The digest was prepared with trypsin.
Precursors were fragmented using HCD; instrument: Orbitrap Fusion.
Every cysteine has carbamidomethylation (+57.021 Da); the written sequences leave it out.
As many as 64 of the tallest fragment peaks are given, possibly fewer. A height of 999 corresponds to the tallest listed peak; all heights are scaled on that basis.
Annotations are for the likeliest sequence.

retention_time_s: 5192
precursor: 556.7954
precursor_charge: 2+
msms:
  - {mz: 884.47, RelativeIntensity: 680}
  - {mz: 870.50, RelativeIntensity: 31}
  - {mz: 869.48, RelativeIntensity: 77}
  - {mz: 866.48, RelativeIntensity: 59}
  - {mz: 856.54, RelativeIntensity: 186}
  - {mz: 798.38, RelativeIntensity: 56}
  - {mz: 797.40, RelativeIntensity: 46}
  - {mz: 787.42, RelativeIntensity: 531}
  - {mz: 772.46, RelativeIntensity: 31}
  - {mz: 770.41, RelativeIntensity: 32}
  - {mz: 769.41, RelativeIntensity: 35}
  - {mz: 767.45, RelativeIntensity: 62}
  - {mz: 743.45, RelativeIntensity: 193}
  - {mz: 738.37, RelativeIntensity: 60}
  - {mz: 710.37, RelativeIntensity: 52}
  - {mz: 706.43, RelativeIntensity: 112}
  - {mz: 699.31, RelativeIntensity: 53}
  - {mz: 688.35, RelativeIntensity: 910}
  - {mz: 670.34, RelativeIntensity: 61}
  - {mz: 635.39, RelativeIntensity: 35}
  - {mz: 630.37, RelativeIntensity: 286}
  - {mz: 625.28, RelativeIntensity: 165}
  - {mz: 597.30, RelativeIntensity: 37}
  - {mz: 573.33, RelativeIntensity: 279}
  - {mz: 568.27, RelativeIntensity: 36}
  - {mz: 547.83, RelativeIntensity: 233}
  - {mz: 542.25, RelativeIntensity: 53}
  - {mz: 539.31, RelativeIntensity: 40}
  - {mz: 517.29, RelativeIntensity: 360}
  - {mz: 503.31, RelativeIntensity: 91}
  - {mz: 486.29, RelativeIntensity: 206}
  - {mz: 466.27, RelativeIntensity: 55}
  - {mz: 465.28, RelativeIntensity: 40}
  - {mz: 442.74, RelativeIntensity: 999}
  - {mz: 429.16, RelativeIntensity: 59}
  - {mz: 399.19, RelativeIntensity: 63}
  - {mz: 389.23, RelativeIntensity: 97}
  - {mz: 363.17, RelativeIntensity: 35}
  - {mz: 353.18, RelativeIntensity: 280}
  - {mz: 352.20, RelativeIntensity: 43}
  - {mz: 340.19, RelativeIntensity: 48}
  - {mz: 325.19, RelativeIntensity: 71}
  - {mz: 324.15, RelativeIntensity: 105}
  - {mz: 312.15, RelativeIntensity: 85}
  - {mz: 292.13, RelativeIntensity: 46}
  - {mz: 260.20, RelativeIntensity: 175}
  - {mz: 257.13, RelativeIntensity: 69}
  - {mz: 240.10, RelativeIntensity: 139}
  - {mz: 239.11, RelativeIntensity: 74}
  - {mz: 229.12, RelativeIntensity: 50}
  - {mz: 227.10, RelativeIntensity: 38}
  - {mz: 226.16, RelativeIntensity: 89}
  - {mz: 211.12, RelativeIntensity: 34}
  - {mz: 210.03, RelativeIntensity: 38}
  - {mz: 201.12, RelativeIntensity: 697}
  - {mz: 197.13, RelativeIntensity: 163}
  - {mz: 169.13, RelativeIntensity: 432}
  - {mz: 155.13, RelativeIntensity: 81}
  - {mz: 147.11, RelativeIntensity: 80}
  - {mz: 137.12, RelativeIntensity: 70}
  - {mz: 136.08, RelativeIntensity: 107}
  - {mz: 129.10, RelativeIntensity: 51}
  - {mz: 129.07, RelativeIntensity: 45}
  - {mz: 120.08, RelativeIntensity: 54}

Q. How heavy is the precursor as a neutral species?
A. Take the m/z, subtract 1.00728, multiply what remains by 2, and you get 1111.576 Da.

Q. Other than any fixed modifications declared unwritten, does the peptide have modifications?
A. Modifications to report: none.

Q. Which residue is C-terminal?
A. Lysine, written K.

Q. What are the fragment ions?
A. y1+ (147.11), y2+ (260.20), y4+ (486.29), y5+ (573.33), y6+ (688.35), y7+ (787.42), y8+ (884.47), y8++ (442.74), b2+ (229.12), y1-H2O+ (129.10), y6-H2O+ (670.34), y7-H2O+ (769.41), a2+ (201.12), internal PV-CO (169.13), internal PV (197.13), internal PE (227.10), internal PVD (312.15), internal PEL (340.19), internal PVDS (399.19), internal DSPE (429.16), internal PVDSPE (625.28)

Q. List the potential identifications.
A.
1. DIPVDSPELK (confidence 0.99)

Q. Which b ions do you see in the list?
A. b2.

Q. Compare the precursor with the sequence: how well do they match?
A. The calculated value is m/z 556.7953, and the resulting error is +0.1 ppm.

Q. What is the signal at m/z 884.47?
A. The peak at m/z 884.47 is the ion y8+, which here means the last 8 residues (PVDSPELK), charge 1+.